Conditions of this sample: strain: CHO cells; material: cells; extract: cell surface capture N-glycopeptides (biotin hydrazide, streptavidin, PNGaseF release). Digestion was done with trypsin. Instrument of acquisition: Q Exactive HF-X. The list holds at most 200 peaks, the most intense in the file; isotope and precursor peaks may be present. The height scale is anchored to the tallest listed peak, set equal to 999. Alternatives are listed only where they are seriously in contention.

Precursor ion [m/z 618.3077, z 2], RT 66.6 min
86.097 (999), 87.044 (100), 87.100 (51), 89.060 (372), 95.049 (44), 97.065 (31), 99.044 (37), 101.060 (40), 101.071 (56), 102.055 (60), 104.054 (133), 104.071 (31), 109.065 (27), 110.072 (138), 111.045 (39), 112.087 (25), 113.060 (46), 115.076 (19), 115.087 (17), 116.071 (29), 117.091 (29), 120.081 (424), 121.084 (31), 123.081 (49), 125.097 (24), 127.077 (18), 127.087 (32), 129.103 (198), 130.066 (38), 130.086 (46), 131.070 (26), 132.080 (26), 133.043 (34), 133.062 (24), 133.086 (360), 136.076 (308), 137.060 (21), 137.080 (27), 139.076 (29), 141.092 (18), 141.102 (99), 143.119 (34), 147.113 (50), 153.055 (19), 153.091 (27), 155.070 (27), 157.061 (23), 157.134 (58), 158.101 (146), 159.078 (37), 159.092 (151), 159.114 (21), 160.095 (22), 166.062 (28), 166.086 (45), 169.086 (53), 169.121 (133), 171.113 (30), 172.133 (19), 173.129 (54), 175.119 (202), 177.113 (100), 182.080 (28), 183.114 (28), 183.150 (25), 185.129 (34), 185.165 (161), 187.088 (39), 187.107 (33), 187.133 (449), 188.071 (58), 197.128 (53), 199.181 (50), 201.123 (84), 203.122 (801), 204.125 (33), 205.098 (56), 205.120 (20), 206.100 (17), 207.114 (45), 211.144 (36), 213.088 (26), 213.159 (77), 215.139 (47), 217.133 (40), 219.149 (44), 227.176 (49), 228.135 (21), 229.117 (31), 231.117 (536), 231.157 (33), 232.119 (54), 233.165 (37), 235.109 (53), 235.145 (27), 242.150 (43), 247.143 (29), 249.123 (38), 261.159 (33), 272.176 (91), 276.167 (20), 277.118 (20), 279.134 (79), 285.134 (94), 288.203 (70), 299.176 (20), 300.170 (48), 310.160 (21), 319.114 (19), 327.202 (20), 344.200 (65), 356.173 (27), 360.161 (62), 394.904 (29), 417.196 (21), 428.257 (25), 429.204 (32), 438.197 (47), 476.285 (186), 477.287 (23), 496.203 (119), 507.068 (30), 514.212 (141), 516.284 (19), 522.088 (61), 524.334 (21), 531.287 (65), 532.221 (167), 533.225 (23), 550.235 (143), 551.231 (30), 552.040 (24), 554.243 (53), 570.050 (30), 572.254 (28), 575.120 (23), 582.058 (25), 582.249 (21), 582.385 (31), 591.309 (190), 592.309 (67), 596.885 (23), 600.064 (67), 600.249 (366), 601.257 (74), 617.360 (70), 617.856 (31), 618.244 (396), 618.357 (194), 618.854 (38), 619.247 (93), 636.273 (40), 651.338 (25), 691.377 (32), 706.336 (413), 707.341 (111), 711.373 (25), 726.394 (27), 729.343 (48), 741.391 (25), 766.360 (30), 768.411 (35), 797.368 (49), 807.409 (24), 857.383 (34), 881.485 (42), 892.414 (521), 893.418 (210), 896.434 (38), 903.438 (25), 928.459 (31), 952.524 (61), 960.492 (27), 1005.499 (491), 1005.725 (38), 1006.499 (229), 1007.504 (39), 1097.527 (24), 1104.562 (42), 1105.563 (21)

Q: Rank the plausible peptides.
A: MVLWN[Deamidated]DSTIR
P(correct): 99%

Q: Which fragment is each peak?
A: immonium L/I 86.097 | a2 203.122 | b2 231.117 | y7 892.414 | y8 1005.499 | y6 706.336 | y8 isotope 1006.499 | y7 isotope 893.418 | y1 175.119 | y5 591.309 | y4 476.285 | int(VL-CO) 185.165 | immonium W 159.092 | immonium M 104.054 | y6 isotope 707.341 | int(LW-CO) 272.176 | int(VL) 213.159 | y2 288.203 | y5 isotope 592.309 | b3 344.200 | b2 isotope 232.119 | int(TI-H2O) 197.128 | immonium L/I isotope 87.100 | int(LW) 300.170 | int(TI) 215.139 | y7-NH3²⁺ 438.197 | y9 1104.562 | y8 2nd isotope 1007.504 | a2 isotope 204.125 | immonium R-NH3 112.087 | y4 isotope 477.287 | immonium W isotope 160.095 | y9 isotope 1105.563 | int(DSTI) 417.196

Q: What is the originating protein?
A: V-type proton ATPase subunit a (Atp6v0a2, A0A8C2M7R2), residues 500 to 509 (shared; other genes: 1).

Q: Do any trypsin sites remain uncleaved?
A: No, none.

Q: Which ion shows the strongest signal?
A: m/z 86.097: immonium L/I, the immonium ion of leucine or isoleucine.